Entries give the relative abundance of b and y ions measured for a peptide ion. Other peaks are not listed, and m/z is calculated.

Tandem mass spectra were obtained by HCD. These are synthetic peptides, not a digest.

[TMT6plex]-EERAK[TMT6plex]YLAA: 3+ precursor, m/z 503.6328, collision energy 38
161.092/43%[y2]  322.682/38%[b3++]  359.213/68%[b1]  488.255/27%[b2]  511.321/41%[y7++]
536.829/5%[b5++]  575.843/100%[y8++]  618.361/14%[b6++]  644.357/3%[b3]  674.903/8%[b7++]
710.422/3%[b8++]  715.394/5%[b4]  794.497/5%[y5]  865.534/8%[y6]

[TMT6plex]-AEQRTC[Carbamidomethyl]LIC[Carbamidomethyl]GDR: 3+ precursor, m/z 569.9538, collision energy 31
175.119/57%[y1]  301.207/3%[b1]  347.167/3%[y3]  357.708/6%[b4++]  408.232/2%[b5++]
430.250/24%[b2]  488.248/3%[b6++]  507.198/11%[y4]  544.790/6%[b7++]  601.332/11%[b8++]
620.282/9%[y5]  639.806/37%[y10++]  681.347/8%[b9++]  704.327/2%[y11++]  709.858/4%[b10++]
733.366/6%[y6]  767.371/100%[b11++]  893.397/4%[y7]  994.444/4%[y8]

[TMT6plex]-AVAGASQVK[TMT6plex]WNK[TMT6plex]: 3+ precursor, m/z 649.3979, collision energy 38
301.207/100%[b1]  376.276/41%[y1]  400.276/69%[b2]  471.313/32%[b3]  490.319/38%[y2]
517.332/21%[y4++]  528.334/17%[b4]  566.866/15%[y5++]  599.371/20%[b5]  630.895/7%[y6++]
635.898/42%[b9++]  674.411/13%[y7++]  676.398/38%[y3]  686.403/13%[b6]  709.930/4%[y8++]
728.937/8%[b10++]  738.440/20%[y9++]  773.959/34%[y10++]  785.959/13%[b11++]  814.462/14%[b7]
823.493/24%[y11++]  913.530/10%[b8]  1033.656/11%[y4]  1132.724/3%[y5]  1347.815/1%[y7]

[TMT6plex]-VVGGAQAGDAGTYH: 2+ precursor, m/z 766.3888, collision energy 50
156.077/100%[y1]  319.140/6%[y2]  329.239/40%[b1]  428.307/11%[b2]  485.328/9%[b3]
542.350/26%[b4]  613.387/12%[b5]  741.446/5%[b6]  984.531/1%[b9]

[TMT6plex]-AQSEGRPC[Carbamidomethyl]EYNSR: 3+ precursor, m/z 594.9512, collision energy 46
175.119/100%[y1]  262.151/21%[y2]  301.207/57%[b1]  376.194/9%[y3]  429.266/54%[b2]
463.195/11%[y7++]  516.298/44%[b3]  539.257/34%[y4]  569.757/13%[y9++]  622.798/24%[b9++]
645.341/26%[b4]  668.300/27%[y5]  702.362/14%[b5]  704.330/14%[b10++]  828.331/30%[y6]
925.383/89%[y7]

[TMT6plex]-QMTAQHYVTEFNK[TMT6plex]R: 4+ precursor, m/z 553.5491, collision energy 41
120.081/20%[imm. F]  175.119/44%[y1]  266.692/3%[y2++]  308.182/3%[y5+++]  323.714/2%[y3++]
358.229/72%[b1]  397.248/26%[y4++]  461.769/4%[y5++]  463.739/16%[b6++]  474.928/6%[y9+++]
489.269/55%[b2]  512.293/33%[y6++]  545.271/6%[b7++]  561.827/68%[y7++]  590.317/80%[b3]
643.359/100%[y8++]  646.420/3%[y3]  661.354/71%[b4]  711.888/19%[y9++]  775.917/2%[y10++]
789.413/83%[b5]  793.488/6%[y4]  922.531/5%[y5]  926.472/2%[b6]  1023.578/17%[y6]
1122.647/11%[y7]  1285.710/7%[y8]

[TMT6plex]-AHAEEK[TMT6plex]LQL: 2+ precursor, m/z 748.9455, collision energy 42
301.207/100%[b1]  438.266/83%[b2]  509.303/41%[b3]  562.827/44%[b6++]  598.845/4%[y8++]
619.369/20%[b7++]  638.346/44%[b4]  683.398/15%[b8++]  730.502/21%[y4]  767.389/47%[b5]
859.545/18%[y5]  988.588/16%[y6]  1059.625/27%[y7]  1196.684/13%[y8]

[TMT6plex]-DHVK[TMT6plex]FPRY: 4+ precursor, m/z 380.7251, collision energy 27
182.081/1%[y1]  218.121/1%[y3++]  241.632/17%[b2++]  291.166/6%[b3++]  313.532/20%[b4+++]
338.182/1%[y2]  345.197/20%[b1]  362.555/3%[b5+++]  392.568/2%[y7+++]  435.235/31%[y3]
469.795/11%[b4++]  470.284/100%[y5++]  482.256/77%[b2]  519.819/34%[y6++]  543.329/2%[b5++]
582.303/28%[y4]

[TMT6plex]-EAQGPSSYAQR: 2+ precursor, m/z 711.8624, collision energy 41
175.119/88%[y1]  303.178/12%[y2]  359.213/100%[b1]  374.215/13%[y3]  430.250/58%[b2]
537.278/11%[y4]  558.308/71%[b3]  615.330/74%[b4]  624.310/10%[y5]  711.342/7%[y6]
799.415/20%[b6]  808.395/21%[y7]  865.416/42%[y8]  886.447/38%[b7]  993.475/17%[y9]
1049.510/16%[b8]  1064.512/49%[y10]  1120.547/8%[b9]

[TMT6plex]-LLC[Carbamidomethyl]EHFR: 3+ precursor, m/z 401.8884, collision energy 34
175.119/34%[y1]  230.127/29%[y3++]  322.187/68%[y2]  343.254/100%[b1]  374.663/6%[y5++]
431.205/4%[y6++]  441.739/4%[b5++]  456.338/74%[b2]  459.246/56%[y3]  588.289/25%[y4]
616.369/23%[b3]  745.412/14%[b4]  748.320/20%[y5]  861.404/9%[y6]